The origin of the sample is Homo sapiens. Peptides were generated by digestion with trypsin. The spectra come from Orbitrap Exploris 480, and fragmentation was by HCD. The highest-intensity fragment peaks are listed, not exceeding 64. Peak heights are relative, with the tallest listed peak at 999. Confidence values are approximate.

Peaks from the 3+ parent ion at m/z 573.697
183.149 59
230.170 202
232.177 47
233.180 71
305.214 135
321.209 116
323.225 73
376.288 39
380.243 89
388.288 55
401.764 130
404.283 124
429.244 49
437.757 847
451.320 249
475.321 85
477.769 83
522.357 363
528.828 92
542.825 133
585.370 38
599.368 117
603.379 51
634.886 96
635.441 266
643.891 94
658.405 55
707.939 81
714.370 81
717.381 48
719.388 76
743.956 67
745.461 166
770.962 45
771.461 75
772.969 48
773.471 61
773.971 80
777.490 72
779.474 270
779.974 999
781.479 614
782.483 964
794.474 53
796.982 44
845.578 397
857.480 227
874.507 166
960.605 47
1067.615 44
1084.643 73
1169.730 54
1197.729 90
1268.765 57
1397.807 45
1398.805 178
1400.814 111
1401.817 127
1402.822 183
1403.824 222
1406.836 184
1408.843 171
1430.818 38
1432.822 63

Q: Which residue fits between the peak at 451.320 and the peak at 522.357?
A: The two peaks differ by 71.037; this matches alanine (A), residue mass 71.037.

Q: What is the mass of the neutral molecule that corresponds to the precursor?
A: Multiplying (m/z − 1.00728) by 3 gives a neutral mass of 1718.069 Da.

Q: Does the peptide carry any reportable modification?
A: Yes; a TMTpro tag on the N-terminus and a TMTpro tag on K10.

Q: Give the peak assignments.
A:
305.214,tag ion
376.288,a1
380.243,b4 2+
404.283,b1
429.244,b5-NH3 2+
437.757,b5 2+
451.320,y1
475.321,b2
477.769,b6-NH3 2+
522.357,y2
542.825,b7 2+
585.370,b3-H2O
599.368,b8 2+
603.379,b3
634.886,b9 2+
635.441,y3
658.405,y9 2+
845.578,y5
857.480,b5-NH3
874.507,b5
960.605,y6
1067.615,b7-NH3
1084.643,b7
1169.730,a8
1197.729,b8
1268.765,b9

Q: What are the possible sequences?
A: (+304.21)-VAQRDPIIAK(+304.21)
Probability correct: 99%

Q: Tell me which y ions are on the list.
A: y1, y2, y3, y5, y6 and y9.

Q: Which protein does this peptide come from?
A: DNA-dependent protein kinase catalytic subunit (PRKDC, P78527), residues 2797 to 2806.

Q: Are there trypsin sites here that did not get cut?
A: The missed-cleavage count is 1, with no cut after R4.

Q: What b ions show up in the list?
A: b1, b2, b3, b4, b5, b7, b8 and b9.